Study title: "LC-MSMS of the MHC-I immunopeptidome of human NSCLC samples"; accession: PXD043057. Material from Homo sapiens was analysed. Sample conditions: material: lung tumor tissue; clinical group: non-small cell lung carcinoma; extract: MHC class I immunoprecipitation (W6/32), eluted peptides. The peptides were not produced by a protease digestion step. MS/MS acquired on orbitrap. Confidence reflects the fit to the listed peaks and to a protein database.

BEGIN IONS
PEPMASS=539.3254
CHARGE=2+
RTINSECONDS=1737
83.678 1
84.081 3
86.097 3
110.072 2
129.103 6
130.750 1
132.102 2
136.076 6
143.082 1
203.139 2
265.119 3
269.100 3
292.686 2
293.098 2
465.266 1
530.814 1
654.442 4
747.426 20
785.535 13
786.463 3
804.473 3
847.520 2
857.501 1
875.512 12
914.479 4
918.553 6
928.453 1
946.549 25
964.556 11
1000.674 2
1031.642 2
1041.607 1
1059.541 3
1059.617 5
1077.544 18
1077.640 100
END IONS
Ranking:
  YEKRKVAAL, very strong
Mods: none | Elemental formula: C49H84N14O13 | Calculated mass: 1076.6342 Da | Error: +1.9 ppm | Explained intensity: 68% | Bonds covered: 4 of 8 | Protein: Protein VAC14 homolog (VAC14, Q08AM6) | Position in protein: 23-31
Interpreted peaks:
p 1077.640
b8 946.549
y7 785.535
b7 875.512
Imm-Y 136.076
a8 918.553
Imm-K-NH3 84.081
Imm-L/I 86.097
b6 804.473
a2 265.119
b6-H2O 786.463
y1 132.102
a7 847.520
y2 203.139
b7-H2O 857.501
p-NH3^2 530.814
b8-NH3^2 465.266